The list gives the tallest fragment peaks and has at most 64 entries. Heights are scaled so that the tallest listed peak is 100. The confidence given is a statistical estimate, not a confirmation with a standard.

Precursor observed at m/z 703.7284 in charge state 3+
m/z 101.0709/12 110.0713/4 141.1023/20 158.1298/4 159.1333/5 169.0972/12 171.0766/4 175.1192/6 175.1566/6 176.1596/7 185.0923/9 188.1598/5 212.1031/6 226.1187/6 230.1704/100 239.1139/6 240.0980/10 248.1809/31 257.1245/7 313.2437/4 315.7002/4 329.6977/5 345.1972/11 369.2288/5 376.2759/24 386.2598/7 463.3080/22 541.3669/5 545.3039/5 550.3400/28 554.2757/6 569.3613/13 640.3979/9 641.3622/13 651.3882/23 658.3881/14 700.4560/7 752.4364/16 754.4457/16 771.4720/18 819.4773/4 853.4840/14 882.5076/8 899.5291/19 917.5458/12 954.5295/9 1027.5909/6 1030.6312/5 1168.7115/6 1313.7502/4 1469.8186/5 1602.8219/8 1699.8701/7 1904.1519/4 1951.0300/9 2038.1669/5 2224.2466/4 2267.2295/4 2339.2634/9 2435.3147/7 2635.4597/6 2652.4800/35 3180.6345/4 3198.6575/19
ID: (tmt)-SLDILLESMM(ox)QNLK(tmt)
Match confidence: 50%
Other contenders: (tmt)-SLDILLESM(ox)MQNLK(tmt) (confidence 40%)
Same sequence; the site is what is uncertain.
From protein: Cytochrome P450 7B1 (CYP7B1, O75881); Taxon: Homo sapiens
Identified fragments for the first candidate: [(101.07, "immonium Q"), (230.17, "intact tag"), (376.28, "y_1"), (545.30, "b_3"), (640.40, "b_4-18"), (658.39, "b_4"), (771.47, "b_5"), (1602.82, "b_12-18")]

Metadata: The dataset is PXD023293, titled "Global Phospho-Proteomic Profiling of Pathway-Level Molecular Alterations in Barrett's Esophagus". The biological material was derived from Homo sapiens. The sample: material: esophageal biopsy; multiplexed: Barrett's esophagus, paired adjacent normal and non-Barrett's control biopsies. Digestion was done with trypsin. Acquisition was done on Q Exactive HF-X. Peaks come from MaxQuant's processed lists, in which most multiply charged fragments are given as 1+.